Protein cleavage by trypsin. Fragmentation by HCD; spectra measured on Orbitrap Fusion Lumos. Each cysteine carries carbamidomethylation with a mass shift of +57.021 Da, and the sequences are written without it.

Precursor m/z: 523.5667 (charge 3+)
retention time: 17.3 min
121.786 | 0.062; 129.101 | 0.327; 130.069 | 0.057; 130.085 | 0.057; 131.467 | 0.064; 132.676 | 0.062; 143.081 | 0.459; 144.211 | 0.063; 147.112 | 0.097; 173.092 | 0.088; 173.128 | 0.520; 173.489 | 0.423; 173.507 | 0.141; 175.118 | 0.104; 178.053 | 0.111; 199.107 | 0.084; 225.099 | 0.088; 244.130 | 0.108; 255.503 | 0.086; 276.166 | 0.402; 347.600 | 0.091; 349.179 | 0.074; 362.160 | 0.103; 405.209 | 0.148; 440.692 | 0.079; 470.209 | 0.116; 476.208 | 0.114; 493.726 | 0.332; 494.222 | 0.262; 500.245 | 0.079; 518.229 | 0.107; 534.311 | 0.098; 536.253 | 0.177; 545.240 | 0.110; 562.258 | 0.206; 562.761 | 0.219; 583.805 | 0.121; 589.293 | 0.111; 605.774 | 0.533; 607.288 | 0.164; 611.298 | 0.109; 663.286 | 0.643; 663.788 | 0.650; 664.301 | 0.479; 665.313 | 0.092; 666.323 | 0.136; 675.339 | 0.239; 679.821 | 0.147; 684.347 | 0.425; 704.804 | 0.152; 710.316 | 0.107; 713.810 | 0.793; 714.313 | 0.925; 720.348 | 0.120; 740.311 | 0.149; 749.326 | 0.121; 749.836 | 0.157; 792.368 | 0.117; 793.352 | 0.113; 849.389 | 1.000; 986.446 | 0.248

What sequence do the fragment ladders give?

Taking the precursor at m/z 523.5667 with its charge of 3+, we get a neutral mass of 1567.678 Da.

y series | from C-terminus | start H2O + H+ (19.018):
y1 175.118: +156.100 = R
y2 276.166: +101.048 = T
y3 405.209: +129.043 = E
y4 536.253: +131.044 = M
y5 607.288: +71.035 = A
y6 664.301: +57.013 = G
y(n) 792.368: +128.067 = a gap consistent with Q, or A + G
y(n) 849.389: +57.021 = G
y(n) 986.446: +137.057 = H
The whole peptide (MH+) lies 582.24 above the last y ion, matching an unread stretch

Series: b; read from: N-terminus; start: a proton (1.007):
b2 143.081: +142.074 = perhaps A + A
b3 244.130: +101.049 = T

b 244.130 plus y 986.446 differs from the neutral mass plus two protons by 339.12 = an unread stretch

Reading, N- to C-terminus: [gap 142.074]T[gap 339.12]HG[gap 128.067]GAMETR (unresolved stretches are given as masses).

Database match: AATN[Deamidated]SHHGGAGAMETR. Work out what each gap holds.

142.074 Da is AA, whose residues add up to 142.074.
339.12 Da is N[Deamidated]SH, whose residues add up to 339.118.
128.067 Da is GA, whose residues add up to 128.059.
Total: 1567.680 Da calculated, 1567.678 Da from the precursor.

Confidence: confident
Fragment annotation: 143.081 b2 | 173.092 int AT | 175.118 y1 | 225.099 int SH | 244.130 b3 | 276.166 y2 | 362.160 int SHH | 405.209 y3 | 476.208 y14^3 | 493.726 y10^2 | 536.253 y4 | 562.258 y11^2 | 562.761 y11^2 isotope | 605.774 y12^2 | 607.288 y5 | 663.286 y13^2 | 663.788 y13^2 isotope | 664.301 y6 | 704.804 y14-H2O^2 | 713.810 y14^2 | 714.313 y14^2 isotope | 749.326 y15^2 | 792.368 y8 | 849.389 y9 | 986.446 y10